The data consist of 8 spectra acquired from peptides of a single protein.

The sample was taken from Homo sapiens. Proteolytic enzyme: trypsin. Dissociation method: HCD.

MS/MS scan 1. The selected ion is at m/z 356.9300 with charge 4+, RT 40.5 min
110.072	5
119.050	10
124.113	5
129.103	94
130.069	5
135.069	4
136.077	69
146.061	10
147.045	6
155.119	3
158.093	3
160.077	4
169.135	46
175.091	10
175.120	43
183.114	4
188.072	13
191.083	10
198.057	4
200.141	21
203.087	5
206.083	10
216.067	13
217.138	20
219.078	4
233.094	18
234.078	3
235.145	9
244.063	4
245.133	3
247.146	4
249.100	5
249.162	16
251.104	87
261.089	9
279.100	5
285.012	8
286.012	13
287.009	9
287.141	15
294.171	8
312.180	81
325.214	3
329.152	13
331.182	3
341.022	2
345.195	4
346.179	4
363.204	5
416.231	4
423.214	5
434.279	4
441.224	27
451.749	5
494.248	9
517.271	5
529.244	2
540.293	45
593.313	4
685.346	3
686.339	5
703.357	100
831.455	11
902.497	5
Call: DYIMAKYVEHR (prob. 90%)
Matched peaks: 703.357 y5, 251.104 a2, 312.180 y2, 136.077 imm(Y), 540.293 y4, 175.120 y1, 441.224 y3, 200.141 internal AK, 217.138 internal IM-CO, 831.455 y6, 175.091 internal MA-CO, 494.248 internal MAKY, 261.089 b2-H2O, 294.171 y2-H2O, 423.214 y3-H2O, 363.204 internal AKY, 451.749 y7^2, 110.072 imm(H), 203.087 internal MA, 279.100 b2, 902.497 y7, 517.271 y8^2, 416.231 y6^2, 245.133 internal IM, 331.182 internal MAK, 685.346 y5-H2O, 158.093 y1-NH3, 529.244 internal YVEH

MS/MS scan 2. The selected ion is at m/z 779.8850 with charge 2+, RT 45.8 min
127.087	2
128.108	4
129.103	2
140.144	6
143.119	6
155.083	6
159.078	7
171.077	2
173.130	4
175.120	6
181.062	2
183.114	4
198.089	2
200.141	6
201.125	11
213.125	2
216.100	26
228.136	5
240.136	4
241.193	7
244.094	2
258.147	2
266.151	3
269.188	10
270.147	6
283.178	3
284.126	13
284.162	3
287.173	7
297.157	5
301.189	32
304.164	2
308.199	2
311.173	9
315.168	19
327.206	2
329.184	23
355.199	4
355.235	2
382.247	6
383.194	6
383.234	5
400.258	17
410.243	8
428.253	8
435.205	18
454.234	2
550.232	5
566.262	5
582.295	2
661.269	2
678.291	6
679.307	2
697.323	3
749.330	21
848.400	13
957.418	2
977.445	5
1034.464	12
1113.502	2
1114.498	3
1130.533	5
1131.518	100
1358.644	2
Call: VTGGIPGEVAQDMQ[Deamidated]R (prob. 99%)
Matched peaks: 1131.518 y10, 216.100 internal TGG, 329.184 internal TGGI, 749.330 y6, 315.168 b4, 435.205 y3, 400.258 a5, 284.126 internal PGE, 848.400 y7, 1034.464 y9, 201.125 b2, 410.243 b5-H2O, 428.253 b5, 287.173 a4, 159.078 internal TG, 175.120 y1, 383.194 internal PGEV, 155.083 internal PG, 678.291 y5, 550.232 y4, 566.262 y10^2, 977.445 y8, 297.157 b4-H2O, 228.136 internal GGI, 173.130 a2, 183.114 b2-H2O, 240.136 b3-H2O, 1114.498 y10-NH3, 198.089 internal TGG-H2O, 661.269 y5-NH3, 127.087 internal PG-CO, 304.164 y2, 258.147 b3, 244.094 internal QD, 454.234 internal PGEVA, 582.295 internal PGEVAQ, 1113.502 y10-H2O, 1358.644 y13

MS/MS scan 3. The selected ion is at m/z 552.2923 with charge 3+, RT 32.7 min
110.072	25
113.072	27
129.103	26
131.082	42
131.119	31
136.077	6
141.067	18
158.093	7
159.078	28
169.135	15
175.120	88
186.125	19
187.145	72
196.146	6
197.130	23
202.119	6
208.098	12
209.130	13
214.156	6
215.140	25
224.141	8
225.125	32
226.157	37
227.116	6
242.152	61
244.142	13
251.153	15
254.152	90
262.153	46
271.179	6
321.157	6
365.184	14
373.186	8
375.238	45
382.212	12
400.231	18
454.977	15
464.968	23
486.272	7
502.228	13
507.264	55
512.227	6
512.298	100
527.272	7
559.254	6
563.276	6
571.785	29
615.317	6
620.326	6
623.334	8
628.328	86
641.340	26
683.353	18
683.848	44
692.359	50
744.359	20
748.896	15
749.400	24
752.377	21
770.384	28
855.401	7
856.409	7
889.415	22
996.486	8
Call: GTLQLESREEHLSR (prob. 99%)
Matched peaks: 512.298 y4, 254.152 b3-H2O, 175.120 y1, 628.328 y10^2, 187.145 internal TL-CO, 242.152 internal LQ, 507.264 y8^2, 692.359 y11^2, 262.153 y2, 375.238 y3, 683.848 y11-NH3^2, 131.082 a2, 571.785 y9^2, 770.384 y6, 159.078 b2, 641.340 y5, 110.072 imm(H), 215.140 internal TL, 749.400 y12^2 iso1, 197.130 internal TL-H2O, 752.377 y6-H2O, 683.353 y11-H2O^2, 141.067 b2-H2O, 748.896 y12^2, 251.153 internal HL, 244.142 y2-H2O, 502.228 internal ESRE, 382.212 b4-H2O, 373.186 internal ESR, 996.486 y8-NH3, 623.334 y5-H2O, 486.272 internal LESR, 158.093 y1-NH3, 214.156 internal LQ-CO

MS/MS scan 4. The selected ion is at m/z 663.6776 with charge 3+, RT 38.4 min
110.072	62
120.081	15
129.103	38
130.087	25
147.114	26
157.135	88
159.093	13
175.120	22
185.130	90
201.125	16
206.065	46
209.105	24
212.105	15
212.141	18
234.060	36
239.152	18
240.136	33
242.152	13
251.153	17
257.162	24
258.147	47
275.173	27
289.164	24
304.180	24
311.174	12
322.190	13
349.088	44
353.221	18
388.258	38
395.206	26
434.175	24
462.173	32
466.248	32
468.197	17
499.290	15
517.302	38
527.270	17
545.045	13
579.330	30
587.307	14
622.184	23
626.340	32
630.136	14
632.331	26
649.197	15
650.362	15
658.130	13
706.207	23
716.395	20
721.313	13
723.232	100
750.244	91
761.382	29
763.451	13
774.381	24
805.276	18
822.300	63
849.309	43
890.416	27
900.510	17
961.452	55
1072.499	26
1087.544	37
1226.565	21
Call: LAASVHALHQAQ[Deamidated]EDELQK (prob. 99%)
Matched peaks: 185.130 b2, 157.135 a2, 110.072 imm(H), 961.452 y8, 258.147 y2-NH3, 388.258 y3, 517.302 y4, 129.103 y1-H2O, 579.330 b6, 890.416 y7, 275.173 y2, 632.331 y5, 147.114 y1, 395.206 internal ASVH, 130.087 y1-NH3, 257.162 y2-H2O, 774.381 y13^2, 1226.565 y10, 900.510 b9, 650.362 b7, 499.290 y4-H2O, 763.451 b8, 322.190 internal HAL

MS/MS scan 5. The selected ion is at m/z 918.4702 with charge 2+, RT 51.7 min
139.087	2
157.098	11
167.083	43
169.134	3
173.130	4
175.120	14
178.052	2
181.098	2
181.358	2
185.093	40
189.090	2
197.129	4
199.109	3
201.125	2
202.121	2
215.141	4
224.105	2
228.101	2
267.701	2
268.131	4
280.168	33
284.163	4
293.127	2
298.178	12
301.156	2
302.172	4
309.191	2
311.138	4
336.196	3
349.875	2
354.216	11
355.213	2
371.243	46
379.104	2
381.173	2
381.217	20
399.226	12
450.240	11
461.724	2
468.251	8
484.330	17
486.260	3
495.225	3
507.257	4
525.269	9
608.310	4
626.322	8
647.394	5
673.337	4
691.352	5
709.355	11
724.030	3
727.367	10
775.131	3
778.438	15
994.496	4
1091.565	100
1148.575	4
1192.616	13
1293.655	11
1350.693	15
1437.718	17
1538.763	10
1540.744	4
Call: PSLTSGTTPSEMYLPVR (prob. 99%)
Matched peaks: 1091.565 y9, 371.243 y3, 167.083 b2-H2O, 185.093 b2, 280.168 b3-H2O, 381.217 b4-H2O, 484.330 y4, 1437.718 y13, 778.438 y6, 1350.693 y12, 175.120 y1, 1192.616 y10, 298.178 b3, 399.226 b4, 1293.655 y11, 354.216 y3-NH3, 157.098 a2, 1538.763 y14, 727.367 b8-H2O, 525.269 b6-H2O, 626.322 b7-H2O, 468.251 b5-H2O, 647.394 y5, 302.172 internal SLT, 173.130 internal SL-CO, 197.129 internal PV, 215.141 internal LT, 284.163 internal SLT-H2O, 486.260 b5, 169.134 internal PV-CO, 199.109 internal TP, 201.125 internal SL, 181.098 internal TP-H2O, 189.090 internal TS

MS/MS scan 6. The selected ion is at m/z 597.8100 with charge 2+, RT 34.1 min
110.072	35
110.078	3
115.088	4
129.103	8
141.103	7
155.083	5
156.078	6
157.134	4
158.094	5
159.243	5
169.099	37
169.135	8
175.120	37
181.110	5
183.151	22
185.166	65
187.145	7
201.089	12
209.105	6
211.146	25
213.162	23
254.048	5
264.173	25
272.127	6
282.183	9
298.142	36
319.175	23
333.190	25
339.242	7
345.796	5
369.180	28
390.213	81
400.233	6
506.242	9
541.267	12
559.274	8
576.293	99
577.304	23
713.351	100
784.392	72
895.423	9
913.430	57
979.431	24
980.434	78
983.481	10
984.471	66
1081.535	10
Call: LPAQ[Deamidated]AHWASGR (prob. 99%)
Matched peaks: 713.351 y6, 576.293 y5, 390.213 y4, 784.392 y7, 984.471 y9, 913.430 y8, 169.099 internal PA, 175.120 y1, 298.142 internal PAQ[Deamidated], 110.072 imm(H), 369.180 internal PAQ[Deamidated]A, 264.173 b3-H2O, 211.146 b2, 319.175 y3, 183.151 a2, 201.089 internal AQ[Deamidated], 541.267 y10^2, 1081.535 y10, 895.423 y8-H2O, 506.242 internal PAQ[Deamidated]AH, 282.183 b3, 141.103 internal PA-CO, 272.127 internal AQ[Deamidated]A, 209.105 internal AH, 158.094 y1-NH3, 181.110 internal AH-CO

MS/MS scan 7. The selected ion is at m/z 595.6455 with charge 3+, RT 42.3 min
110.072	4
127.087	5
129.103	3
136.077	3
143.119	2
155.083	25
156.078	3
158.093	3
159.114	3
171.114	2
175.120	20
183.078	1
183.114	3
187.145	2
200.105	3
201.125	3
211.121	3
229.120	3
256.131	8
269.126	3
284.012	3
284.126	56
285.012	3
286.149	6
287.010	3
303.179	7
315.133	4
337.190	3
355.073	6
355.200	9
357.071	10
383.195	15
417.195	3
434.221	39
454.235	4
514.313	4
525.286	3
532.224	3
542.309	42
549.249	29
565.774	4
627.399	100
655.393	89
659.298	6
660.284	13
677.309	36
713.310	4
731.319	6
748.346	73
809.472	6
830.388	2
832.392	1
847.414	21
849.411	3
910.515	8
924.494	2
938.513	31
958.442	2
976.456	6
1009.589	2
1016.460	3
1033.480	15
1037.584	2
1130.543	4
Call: ARVTGGIPGEVAQDMQR (prob. 99%)
Matched peaks: 627.399 a7, 655.393 b7, 748.346 y6, 284.126 internal PGE, 542.309 b6, 434.221 y3, 677.309 y5, 938.513 b10, 549.249 y4, 155.083 internal PG, 847.414 y7, 175.120 y1, 1033.480 y9, 383.195 internal PGEV, 660.284 y5-NH3, 910.515 a10, 303.179 y2, 731.319 y6-NH3, 809.472 b9, 976.456 y8, 659.298 y5-H2O, 127.087 internal PG-CO, 1130.543 y10, 315.133 internal AQD, 454.235 internal PGEVA, 514.313 a6, 565.774 y10^2, 211.121 b2-NH3, 417.195 y3-NH3, 158.093 y1-NH3, 525.286 b6-NH3, 1016.460 y9-NH3, 229.120 internal EV, 201.125 internal VT, 532.224 y4-NH3, 200.105 internal AQ, 183.114 internal VT-H2O, 958.442 y8-H2O, 171.114 internal GI, 143.119 internal GI-CO, 1009.589 a11, 1037.584 b11, 830.388 y7-NH3

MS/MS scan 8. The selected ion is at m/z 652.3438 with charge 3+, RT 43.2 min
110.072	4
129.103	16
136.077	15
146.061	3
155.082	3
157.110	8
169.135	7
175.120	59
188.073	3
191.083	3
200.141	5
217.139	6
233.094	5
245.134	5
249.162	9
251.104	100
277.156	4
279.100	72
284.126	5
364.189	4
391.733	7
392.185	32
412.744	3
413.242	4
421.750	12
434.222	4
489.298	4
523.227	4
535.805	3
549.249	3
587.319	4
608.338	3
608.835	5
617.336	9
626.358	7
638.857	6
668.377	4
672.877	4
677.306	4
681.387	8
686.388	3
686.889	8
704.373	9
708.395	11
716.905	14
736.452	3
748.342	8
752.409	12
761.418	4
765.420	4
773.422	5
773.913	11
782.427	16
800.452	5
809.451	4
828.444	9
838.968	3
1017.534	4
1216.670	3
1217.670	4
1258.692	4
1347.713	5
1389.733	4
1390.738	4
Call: DYIMAKYVEHRFARR (prob. 99%)
Matched peaks: 251.104 a2, 279.100 b2, 175.120 y1, 392.185 b3, 782.427 y12^2, 136.077 imm(Y), 716.905 y11^2, 421.750 y6^2, 773.913 y12-NH3^2, 708.395 y11-NH3^2, 249.162 internal YI-CO, 617.336 y9^2, 681.387 y10^2, 157.110 y1-H2O, 217.139 internal IM-CO, 200.141 internal AK, 245.134 internal IM, 608.835 y9-H2O^2 iso1, 773.422 y12-H2O^2, 523.227 b4, 110.072 imm(H), 364.189 a3, 277.156 internal YI, 672.877 y10-NH3^2, 608.338 y9-H2O^2, 838.968 y13^2, 535.805 y8^2

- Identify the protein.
  Arf-GAP with SH3 domain, ANK repeat and PH domain-containing protein 3 (ASAP3, Q8TDY4).

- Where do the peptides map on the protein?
  ARVTGGIPGEVAQDMQR (168-184), VTGGIPGEVAQDMQR (170-184), LAASVHALHQAQEDELQK (243-260), GTLQLESREEHLSR (270-283), DYIMAKYVEHR (529-539), DYIMAKYVEHRFARR (529-543), LPAQAHWASGR (715-725), PSLTSGTTPSEMYLPVR (831-847).

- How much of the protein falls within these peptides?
  The protein has 903 residues and they cover 92 of them (10%).